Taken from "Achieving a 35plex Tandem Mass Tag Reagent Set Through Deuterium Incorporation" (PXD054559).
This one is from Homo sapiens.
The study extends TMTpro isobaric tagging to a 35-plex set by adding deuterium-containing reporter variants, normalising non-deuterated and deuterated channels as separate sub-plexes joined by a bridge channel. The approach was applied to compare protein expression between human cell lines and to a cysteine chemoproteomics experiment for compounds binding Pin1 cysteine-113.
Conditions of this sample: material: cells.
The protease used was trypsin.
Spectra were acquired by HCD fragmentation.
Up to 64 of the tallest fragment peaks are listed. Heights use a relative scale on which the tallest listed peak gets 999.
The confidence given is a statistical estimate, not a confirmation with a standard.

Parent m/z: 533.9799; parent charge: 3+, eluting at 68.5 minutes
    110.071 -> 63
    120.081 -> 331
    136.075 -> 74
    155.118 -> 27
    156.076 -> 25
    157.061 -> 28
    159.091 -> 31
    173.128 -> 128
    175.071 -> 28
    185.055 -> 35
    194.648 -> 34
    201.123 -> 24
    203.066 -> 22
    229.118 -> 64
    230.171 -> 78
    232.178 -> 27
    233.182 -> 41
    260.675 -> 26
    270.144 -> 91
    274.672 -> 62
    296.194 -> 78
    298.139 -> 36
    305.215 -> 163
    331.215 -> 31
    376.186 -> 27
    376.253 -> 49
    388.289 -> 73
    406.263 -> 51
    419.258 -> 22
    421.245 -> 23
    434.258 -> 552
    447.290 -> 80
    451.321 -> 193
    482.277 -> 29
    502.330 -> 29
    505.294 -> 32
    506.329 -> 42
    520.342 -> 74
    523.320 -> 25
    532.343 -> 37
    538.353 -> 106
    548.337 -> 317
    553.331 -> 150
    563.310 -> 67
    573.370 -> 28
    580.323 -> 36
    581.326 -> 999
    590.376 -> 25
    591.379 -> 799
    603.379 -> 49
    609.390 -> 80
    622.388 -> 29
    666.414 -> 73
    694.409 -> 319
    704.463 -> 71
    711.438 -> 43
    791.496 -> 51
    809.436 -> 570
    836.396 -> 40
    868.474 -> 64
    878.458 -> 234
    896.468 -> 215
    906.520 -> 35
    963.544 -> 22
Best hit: unidentified
Measured neutral mass: 1598.918 Da